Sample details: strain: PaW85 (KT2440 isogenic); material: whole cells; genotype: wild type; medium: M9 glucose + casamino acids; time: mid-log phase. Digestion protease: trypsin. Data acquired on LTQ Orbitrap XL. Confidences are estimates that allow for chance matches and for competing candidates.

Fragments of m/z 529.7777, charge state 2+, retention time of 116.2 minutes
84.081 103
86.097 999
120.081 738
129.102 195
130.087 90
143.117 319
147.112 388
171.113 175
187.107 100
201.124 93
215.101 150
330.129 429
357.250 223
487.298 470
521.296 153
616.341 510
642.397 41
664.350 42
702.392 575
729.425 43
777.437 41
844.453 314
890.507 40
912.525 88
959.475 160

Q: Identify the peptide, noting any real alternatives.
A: VDDLEAAIGR - confident, 99%

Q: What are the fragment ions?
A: y5 at 487.298, y6 at 616.341, y7 at 729.425, y8 at 844.453, y9 at 959.475, b2 at 215.101, b3 at 330.129, a2 at 187.107, int IG-CO at 143.117, int IG at 171.113, imm L/I at 86.097

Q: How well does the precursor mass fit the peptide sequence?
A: From the calculated m/z, 529.7775, an error of +0.4 ppm follows.

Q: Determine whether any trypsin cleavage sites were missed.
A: Zero missed sites.

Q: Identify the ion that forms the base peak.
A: m/z 86.097 represents imm L/I, namely the immonium ion of leucine or isoleucine.